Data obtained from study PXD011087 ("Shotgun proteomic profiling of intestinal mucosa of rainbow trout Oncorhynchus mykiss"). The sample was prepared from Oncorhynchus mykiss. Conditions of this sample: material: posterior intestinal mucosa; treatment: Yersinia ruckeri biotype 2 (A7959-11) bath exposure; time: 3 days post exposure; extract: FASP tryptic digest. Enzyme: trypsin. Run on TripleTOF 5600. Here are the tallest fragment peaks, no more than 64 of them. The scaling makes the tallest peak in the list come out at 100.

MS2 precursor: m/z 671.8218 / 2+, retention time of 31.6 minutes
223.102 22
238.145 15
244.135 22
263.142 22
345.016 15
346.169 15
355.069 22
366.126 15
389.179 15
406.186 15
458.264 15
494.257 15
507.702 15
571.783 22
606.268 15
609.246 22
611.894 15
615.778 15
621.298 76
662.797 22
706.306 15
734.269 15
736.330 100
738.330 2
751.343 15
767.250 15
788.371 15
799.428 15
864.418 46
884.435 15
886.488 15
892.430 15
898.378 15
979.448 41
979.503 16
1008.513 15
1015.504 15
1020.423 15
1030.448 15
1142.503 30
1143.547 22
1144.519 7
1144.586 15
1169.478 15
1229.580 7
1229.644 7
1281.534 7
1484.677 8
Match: LSYDKDEMVSR
Match confidence: 99%
Alternative assignments: none close
Mods: none
Theoretical neutral mass: 1341.6235 Da
Precursor error: +4.2 ppm
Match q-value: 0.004
Marked peaks: 621.298 [y5], 736.330 [y6], 864.418 [y7], 979.448 [y8], 1142.503 [y9], 244.135 [y2-H2O], 606.268 [y10-H2O^2], 346.169 [b3-H2O], 662.797 [prec-H2O^2], 366.126 [internal-SYD]